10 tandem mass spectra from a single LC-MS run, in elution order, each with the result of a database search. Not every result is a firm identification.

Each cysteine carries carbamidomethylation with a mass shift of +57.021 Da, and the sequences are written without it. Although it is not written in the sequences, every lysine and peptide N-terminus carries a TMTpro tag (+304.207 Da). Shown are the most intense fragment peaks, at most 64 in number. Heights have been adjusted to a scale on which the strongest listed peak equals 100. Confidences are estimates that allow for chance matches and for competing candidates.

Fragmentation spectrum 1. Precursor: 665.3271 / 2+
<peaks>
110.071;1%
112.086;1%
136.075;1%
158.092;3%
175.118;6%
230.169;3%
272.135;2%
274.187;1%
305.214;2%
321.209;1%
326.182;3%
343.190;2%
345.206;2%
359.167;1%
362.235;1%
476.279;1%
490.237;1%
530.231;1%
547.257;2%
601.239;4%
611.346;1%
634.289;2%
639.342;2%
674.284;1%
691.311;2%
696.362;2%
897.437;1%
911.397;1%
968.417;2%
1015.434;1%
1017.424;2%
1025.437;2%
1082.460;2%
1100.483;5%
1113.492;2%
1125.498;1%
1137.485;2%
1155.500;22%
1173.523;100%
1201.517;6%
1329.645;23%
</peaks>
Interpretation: GGGYGSGGGSGGR [probable]
Modified residues: only the fixed ones; Elemental formula: C47[13C]7H85N17[15N]2O20; From protein: Keratin, type II cytoskeletal 2 epidermal (KRT2, P35908)
Ion assignments:
112.086 imm(R-17)
136.075 imm(Y)
158.092 y1-17
175.118 y1
272.135 y3-17
305.214 cleaved tag
359.167 y4-17
362.235 b1
476.279 b3
490.237 y6
530.231 y7-17
547.257 y7
611.346 a4
634.289 y8
639.342 b4
674.284 y9-17
691.311 y9
696.362 b5
897.437 b8
911.397 y11
968.417 y12
1329.645 parent

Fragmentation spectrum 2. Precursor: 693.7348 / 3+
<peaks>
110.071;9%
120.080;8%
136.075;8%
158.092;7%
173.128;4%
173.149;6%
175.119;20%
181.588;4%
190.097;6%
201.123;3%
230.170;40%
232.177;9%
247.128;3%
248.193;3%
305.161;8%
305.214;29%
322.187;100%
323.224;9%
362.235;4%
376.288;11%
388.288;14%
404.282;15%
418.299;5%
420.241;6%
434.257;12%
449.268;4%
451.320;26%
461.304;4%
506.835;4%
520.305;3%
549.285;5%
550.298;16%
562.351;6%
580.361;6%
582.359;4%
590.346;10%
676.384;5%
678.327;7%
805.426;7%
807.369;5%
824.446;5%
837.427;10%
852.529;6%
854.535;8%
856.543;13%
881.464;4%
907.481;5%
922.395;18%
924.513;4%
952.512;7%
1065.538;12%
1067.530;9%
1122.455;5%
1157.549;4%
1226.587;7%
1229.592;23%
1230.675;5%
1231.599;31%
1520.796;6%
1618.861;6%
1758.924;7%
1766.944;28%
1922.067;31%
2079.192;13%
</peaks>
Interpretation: VGEFSGAN(deam)KEK [secure]
Modified residues: deamidation on N8; Elemental formula: C74[13C]21H154N16[15N]6O28; From protein: Thioredoxin (Txn, P10639)
Ion assignments:
120.080 imm(F)
305.214 cleaved tag
376.288 a1
404.282 b1
451.320 y1
461.304 b2
506.835 y3^2+
562.351 a3
580.361 y2
590.346 b3
824.446 b5
881.464 b6
924.513 a7
952.512 b7
1067.530 b8
2079.192 parent

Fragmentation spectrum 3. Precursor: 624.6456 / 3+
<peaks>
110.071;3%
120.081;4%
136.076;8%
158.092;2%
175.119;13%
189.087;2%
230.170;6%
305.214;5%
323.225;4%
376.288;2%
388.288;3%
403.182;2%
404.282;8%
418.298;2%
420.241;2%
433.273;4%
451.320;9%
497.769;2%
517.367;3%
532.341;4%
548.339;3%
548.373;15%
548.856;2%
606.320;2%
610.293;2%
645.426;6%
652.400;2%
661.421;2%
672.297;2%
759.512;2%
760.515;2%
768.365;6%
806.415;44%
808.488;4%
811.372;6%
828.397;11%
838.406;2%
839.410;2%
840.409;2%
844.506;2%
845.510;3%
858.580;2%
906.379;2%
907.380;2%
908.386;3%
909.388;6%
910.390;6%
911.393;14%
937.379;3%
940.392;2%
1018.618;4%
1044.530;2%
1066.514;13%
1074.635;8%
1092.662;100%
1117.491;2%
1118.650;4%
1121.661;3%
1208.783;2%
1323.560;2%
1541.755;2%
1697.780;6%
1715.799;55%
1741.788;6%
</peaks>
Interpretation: GAVYSFDPVGSYQR with a sodium ion in place of a proton (+21.982 Da) (unlocalised) [uncertain]
Ion assignments:
120.081 imm(F)
136.076 imm(Y)
158.092 y1-17
175.119 y1
305.214 cleaved tag
433.273 b2
532.341 b3
610.293 y5
806.415 y7
1066.514 b7
1323.560 y11-17

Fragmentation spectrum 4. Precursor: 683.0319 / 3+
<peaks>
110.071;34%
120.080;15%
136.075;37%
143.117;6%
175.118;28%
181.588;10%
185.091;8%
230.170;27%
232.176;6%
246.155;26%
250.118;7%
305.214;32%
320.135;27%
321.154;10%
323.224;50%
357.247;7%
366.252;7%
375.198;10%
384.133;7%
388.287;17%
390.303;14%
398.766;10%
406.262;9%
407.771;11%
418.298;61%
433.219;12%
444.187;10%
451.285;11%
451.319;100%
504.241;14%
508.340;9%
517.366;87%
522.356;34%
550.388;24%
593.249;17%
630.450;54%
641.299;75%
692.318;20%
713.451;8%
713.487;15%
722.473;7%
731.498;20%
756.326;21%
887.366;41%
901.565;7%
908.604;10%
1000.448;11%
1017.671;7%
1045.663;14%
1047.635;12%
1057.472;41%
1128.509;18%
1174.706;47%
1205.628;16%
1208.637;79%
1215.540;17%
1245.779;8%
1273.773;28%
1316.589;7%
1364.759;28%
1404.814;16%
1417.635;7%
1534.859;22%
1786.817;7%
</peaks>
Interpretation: IVLTTSAGIMDHEEAR [secure]
Modified residues: only the fixed ones; Elemental formula: C81[13C]7H148N22[15N]2O29S; From protein: Small ribosomal subunit protein uS8 (Rps15a, P62245)
Ion assignments:
110.071 imm(H)
175.118 y1
246.155 y2
305.214 cleaved tag
321.154 y5^2+
375.198 y3
384.133 int MDH
390.303 a1
418.298 b1
444.187 y7^2+
504.241 y4
517.366 b2
630.450 b3
641.299 y5
713.487 b4-18
731.498 b4
756.326 y6
887.366 y7
901.565 b6-18
1000.448 y8
1047.635 b8
1057.472 y9
1128.509 y10
1215.540 y11
1316.589 y12
1417.635 y13

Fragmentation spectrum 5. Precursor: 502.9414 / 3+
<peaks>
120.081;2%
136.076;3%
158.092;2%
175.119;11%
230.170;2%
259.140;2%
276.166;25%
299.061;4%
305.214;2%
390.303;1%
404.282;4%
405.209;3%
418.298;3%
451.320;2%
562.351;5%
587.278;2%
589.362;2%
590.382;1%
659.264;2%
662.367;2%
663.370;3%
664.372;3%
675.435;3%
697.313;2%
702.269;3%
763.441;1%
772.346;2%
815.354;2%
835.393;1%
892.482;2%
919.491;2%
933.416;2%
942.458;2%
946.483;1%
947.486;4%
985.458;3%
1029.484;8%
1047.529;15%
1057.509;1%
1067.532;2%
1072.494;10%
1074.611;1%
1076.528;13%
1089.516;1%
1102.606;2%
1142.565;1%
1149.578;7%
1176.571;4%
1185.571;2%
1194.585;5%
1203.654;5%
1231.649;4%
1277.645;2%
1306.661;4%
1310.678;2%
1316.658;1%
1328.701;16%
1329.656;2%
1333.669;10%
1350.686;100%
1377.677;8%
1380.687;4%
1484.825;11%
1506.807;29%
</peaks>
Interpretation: ISGLIYEETR with a sodium ion in place of a proton (+21.982 Da); the site is not settled [probable]
Ion assignments:
136.076 imm(Y)
158.092 y1-17
175.119 y1
259.140 y2-17
276.166 y2
305.214 cleaved tag
390.303 a1
405.209 y3
418.298 b1
562.351 b3
675.435 b4
702.269 y5-17
815.354 y6-17
985.458 y8-17
1072.494 y9-17
1074.611 a7
1089.516 y9
1102.606 b7
1203.654 a8
1231.649 b8
1506.807 parent

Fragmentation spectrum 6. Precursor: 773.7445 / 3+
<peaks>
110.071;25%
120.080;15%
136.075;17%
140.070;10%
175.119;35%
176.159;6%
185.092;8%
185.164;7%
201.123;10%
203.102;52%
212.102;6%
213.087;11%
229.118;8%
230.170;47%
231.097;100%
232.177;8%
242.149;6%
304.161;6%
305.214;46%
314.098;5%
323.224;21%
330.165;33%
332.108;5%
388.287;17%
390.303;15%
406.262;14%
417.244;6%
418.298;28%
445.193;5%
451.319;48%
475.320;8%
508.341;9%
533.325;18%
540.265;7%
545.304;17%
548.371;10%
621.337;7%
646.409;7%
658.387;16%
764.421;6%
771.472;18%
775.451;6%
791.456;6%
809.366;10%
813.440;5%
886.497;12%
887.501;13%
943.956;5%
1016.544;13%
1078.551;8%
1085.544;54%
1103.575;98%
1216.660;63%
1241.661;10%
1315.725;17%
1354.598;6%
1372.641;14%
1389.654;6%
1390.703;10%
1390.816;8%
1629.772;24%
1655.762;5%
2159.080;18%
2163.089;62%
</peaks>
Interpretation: LDIETSDVSLEGPEGK + a sodium ion in place of a proton (+21.982 Da) (site open) [uncertain]
Ion assignments:
305.214 cleaved tag
390.303 a1
418.298 b1
451.319 y1
508.341 y2
533.325 b2
621.337 y9^2+
646.409 b3
775.451 b4
791.456 y5
1078.551 b7
1241.661 y9

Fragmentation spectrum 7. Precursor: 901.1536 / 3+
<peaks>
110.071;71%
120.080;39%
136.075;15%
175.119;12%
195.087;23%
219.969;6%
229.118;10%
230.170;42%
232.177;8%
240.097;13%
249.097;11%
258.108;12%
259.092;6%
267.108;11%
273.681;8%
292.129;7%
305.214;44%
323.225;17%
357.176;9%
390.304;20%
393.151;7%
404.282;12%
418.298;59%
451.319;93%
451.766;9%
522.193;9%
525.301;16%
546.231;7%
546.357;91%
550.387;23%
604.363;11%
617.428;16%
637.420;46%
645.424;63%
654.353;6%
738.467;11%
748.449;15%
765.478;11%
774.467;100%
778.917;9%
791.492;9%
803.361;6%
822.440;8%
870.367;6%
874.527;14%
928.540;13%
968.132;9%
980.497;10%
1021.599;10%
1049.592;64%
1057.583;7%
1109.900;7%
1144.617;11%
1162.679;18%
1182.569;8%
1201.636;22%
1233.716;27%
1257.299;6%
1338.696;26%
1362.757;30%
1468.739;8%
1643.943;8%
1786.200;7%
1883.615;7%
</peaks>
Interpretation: LQVEQFLAEHGSEYQSVK as its M+1 isotope [secure]
Modified residues: only the fixed ones; Elemental formula: C109[13C]14H192N26[15N]4O37
Ion assignments:
110.071 imm(H)
120.080 imm(F)
136.075 imm(Y)
195.087 int HG
229.118 int VE
240.097 int EQ-18
249.097 int EH-18
258.108 int EQ
267.108 int EH
292.129 int YQ
305.214 cleaved tag
357.176 int QVE
390.304 a1
418.298 b1
451.319 y1
546.357 b2
550.387 y2
617.428 a3
637.420 y3
645.424 b3
748.449 y4-17
765.478 y4
774.467 b4
778.917 b11^2+
822.440 b12^2+
928.540 y5
1021.599 a6
1049.592 b6
1057.583 y6
1144.617 y7
1162.679 b7
1201.636 y8
1233.716 b8
1338.696 y9
1362.757 b9

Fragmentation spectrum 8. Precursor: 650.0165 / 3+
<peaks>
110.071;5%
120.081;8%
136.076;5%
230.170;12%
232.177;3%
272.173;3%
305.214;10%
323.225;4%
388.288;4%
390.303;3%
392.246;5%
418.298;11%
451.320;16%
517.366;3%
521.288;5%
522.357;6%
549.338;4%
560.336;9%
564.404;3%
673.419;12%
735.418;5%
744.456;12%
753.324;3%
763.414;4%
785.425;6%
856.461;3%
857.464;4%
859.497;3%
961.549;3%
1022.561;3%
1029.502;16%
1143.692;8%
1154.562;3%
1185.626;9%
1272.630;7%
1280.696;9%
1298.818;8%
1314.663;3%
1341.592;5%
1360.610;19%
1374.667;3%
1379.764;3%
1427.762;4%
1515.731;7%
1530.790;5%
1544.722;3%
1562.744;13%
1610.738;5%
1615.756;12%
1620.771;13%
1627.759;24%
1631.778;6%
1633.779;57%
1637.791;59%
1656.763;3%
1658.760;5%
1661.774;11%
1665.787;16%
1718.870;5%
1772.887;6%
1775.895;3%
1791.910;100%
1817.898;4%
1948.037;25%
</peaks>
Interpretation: not identified

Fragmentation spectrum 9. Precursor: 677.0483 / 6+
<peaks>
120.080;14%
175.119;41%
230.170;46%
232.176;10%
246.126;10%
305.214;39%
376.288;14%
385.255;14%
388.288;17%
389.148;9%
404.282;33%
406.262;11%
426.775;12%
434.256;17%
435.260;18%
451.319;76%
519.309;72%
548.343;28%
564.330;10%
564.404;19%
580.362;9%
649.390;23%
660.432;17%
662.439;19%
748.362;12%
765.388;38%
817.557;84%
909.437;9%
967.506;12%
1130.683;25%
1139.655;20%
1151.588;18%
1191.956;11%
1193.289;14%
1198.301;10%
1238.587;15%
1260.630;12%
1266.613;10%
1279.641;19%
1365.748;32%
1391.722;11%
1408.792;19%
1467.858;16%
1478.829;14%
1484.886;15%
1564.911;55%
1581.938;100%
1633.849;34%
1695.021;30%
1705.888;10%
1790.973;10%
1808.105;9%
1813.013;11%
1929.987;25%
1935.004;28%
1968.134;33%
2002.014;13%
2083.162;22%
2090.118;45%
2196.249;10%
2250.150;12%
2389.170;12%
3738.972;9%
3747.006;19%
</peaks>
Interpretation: KDGSASGTTLLEALDCILPPTRPTDKPLR and a sodium ion in place of a proton (+21.982 Da), position not fixed by the fragments [uncertain]
Ion assignments:
175.119 y1
305.214 cleaved tag
385.255 y3
389.148 int LDC
426.775 b2^2+
817.557 y4
1130.683 y7
1467.858 y10-17
1484.886 y10
1564.911 y11-17
1581.938 y11
1695.021 y12
1790.973 b12
1808.105 y13
1968.134 y14
2083.162 y15
2090.118 b15
2196.249 y16
2250.150 b16

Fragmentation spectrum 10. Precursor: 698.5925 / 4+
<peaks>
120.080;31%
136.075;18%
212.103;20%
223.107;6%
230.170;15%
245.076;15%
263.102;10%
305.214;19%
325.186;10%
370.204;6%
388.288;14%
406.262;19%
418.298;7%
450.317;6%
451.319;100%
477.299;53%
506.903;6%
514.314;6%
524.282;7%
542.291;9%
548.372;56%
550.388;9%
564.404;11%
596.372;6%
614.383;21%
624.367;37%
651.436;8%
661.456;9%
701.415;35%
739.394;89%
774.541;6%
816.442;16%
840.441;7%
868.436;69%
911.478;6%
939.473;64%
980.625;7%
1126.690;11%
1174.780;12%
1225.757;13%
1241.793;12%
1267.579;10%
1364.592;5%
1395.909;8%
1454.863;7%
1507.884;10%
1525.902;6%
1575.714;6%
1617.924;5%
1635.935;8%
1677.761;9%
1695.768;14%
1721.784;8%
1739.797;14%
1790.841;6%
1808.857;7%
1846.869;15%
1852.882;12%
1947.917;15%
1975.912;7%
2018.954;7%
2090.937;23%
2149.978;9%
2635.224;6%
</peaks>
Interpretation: TAFDEAIAELDTLNEDSYK with a calcium ion in place of two protons (+37.947 Da); the site is not settled [probable]
From protein: 14-3-3 protein theta (Ywhaq, P68254)
Ion assignments:
120.080 imm(F)
136.075 imm(Y)
245.076 int DE
263.102 int FD
305.214 cleaved tag
406.262 b1
451.319 y1
477.299 b2
596.372 a3
614.383 y2
624.367 b3
701.415 y3
739.394 b4
816.442 y4
840.441 a5
868.436 b5
911.478 a6
939.473 b6
1721.784 y12-18
1739.797 y12
1846.869 b14
1852.882 y13
1947.917 a15
1975.912 b15
2090.937 b16
2149.978 y16-18

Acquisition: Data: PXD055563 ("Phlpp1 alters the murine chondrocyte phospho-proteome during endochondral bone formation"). The sample is from Mus musculus. Experimental condition: material: chondrocytes; extract: total protein (unenriched); fraction: 06. Protease for the digest: trypsin. Instrument for these spectra: Orbitrap Fusion Lumos.